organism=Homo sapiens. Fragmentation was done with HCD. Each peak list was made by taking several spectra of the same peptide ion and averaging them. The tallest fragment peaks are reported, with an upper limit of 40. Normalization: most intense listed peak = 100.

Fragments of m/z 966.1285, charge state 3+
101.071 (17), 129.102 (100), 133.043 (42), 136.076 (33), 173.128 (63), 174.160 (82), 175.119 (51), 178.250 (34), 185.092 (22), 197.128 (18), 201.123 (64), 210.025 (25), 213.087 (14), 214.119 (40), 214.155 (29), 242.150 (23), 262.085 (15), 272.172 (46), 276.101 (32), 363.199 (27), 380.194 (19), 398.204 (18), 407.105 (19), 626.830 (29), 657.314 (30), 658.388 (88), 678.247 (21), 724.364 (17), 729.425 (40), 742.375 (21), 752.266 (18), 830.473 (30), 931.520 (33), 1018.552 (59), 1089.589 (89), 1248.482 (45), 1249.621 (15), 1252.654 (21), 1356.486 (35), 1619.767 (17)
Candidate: NVC[Carbamidomethyl]VSSSRGGVVC[Carbamidomethyl]GDLC[Carbamidomethyl]ASTTAPVVSTR (fairly high, 90%)
Chemical formula: C115H198N38O43S3 | Calculated monoisotopic mass: 2895.3637 Da | Share of listed intensity explained: 36% | Protein: Keratin, type II cuticular Hb6 (KRT86, O43790) | Protein's organism: Homo sapiens | Stretches of unproven order: N1-V2, C3-L16, P23-V25, S26-T27
Peaks accounted for: 1089.59 (y(11)), 658.39 (y(6)), 1018.55 (y(10)), 175.12 (y(1)), 133.04 (immonium C(cam)), 729.43 (y(7)), 214.12 (b(2)), 931.52 (y(9)), 830.47 (y(8)), 363.20 (y(3)), 1249.62 (y(12))